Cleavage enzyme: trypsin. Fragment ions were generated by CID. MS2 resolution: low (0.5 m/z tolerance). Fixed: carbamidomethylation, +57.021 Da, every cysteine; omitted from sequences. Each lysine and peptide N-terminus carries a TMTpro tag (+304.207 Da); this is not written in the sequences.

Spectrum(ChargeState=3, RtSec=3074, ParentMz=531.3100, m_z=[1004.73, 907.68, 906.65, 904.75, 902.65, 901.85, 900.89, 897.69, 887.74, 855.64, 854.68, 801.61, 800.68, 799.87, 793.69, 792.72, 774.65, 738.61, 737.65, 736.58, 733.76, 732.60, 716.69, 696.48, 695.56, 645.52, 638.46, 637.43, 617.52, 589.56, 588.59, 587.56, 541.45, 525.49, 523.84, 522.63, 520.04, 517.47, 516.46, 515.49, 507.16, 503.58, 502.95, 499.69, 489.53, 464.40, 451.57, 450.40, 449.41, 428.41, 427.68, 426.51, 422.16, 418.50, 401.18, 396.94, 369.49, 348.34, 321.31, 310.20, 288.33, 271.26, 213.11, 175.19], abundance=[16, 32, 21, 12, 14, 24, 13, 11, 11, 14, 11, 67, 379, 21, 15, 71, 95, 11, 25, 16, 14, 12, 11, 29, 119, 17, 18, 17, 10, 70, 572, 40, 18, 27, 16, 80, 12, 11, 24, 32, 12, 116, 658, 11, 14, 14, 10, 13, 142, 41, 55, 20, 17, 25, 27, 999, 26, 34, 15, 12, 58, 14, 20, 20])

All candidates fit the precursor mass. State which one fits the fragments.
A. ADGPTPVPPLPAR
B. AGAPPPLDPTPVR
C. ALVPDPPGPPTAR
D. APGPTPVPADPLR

C, ALVPDPPGPPTAR. For the b and y ions, the match counts are 3 for A, 1 for B, 14 for C and 2 for D.

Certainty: very high, 99%
Peaks accounted for: y1 (175.19); y8 2+ (396.94); b6 2+ (449.41); y10 2+ (502.95); precursor-H2O 3+ (525.49); b3 (588.59); b3 isotope (589.56); y7 (695.56); y7 isotope (696.48); y8-H2O (774.65); y8 (792.72); y8 isotope (793.69); b5 (800.68); b5 isotope (801.61); y9 (907.68)